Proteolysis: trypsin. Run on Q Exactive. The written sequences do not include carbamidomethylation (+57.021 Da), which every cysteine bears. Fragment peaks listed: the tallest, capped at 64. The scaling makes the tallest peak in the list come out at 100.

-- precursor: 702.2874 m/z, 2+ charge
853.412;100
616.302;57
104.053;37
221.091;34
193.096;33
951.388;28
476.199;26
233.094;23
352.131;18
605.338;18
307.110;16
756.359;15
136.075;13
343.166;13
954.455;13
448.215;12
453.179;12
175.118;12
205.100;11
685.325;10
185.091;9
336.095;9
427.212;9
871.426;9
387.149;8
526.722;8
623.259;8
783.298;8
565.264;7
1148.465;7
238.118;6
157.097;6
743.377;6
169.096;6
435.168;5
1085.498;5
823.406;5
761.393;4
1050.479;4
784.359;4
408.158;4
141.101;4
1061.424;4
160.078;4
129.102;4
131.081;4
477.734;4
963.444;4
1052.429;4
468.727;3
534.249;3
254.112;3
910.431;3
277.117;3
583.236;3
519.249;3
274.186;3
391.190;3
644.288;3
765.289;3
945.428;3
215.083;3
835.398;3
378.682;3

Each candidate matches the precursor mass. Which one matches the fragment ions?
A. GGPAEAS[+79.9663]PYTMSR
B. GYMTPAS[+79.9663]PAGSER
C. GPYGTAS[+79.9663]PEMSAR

B fits best. b and y ions that find a matching peak: 1 for A, 13 for B and 1 for C.

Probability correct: 0.99
Interpreted peaks:
104.053	immonium M
136.075	immonium Y
141.101	int(PA-CO)
169.096	int(PA)
175.118	y1
193.096	a2
205.100	int(MT-CO)
215.083	int(MT-H2O)
221.091	b2
233.094	int(MT)
336.095	int(PAS[+79.9663])
343.166	y7-H3PO4++
352.131	b3
378.682	y8-H3PO4++
391.190	y3
427.212	y9-H3PO4++
435.168	b4-H2O
448.215	y4
453.179	b4
476.199	y9++
477.734	y10-H3PO4++
519.249	y5
526.722	y10++
583.236	y11-H2O++
616.302	y6
685.325	y7-H3PO4
756.359	y8-H3PO4
765.289	y7-H2O
783.298	y7
853.412	y9-H3PO4
951.388	y9
954.455	y10-H3PO4
1052.429	y10
1085.498	y11-H3PO4